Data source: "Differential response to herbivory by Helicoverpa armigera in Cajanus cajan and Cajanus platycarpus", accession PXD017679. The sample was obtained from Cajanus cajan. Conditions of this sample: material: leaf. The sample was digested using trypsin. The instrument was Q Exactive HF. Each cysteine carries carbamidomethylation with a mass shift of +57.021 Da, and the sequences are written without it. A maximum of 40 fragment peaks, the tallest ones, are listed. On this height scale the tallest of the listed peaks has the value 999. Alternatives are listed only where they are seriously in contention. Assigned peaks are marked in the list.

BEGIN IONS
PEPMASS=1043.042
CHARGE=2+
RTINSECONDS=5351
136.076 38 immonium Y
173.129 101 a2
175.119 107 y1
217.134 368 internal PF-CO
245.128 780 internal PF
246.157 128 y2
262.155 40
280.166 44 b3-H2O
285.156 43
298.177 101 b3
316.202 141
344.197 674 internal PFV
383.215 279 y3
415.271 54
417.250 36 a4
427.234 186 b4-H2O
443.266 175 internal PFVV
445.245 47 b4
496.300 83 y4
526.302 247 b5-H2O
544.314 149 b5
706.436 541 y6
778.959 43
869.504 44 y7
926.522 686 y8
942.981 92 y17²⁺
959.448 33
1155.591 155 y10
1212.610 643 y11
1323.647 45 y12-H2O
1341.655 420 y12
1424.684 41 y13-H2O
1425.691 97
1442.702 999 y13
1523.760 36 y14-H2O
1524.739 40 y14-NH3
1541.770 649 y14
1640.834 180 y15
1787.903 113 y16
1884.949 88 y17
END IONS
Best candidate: SLPFVVTEGNDGYPLIHAR [99%]
Theoretical neutral mass: 2084.0691 Da
Intensity explained: 95%
Measured neutral mass: 2084.069 Da
Order not shown by the fragments: S1-L2, N10-D11, P14-L15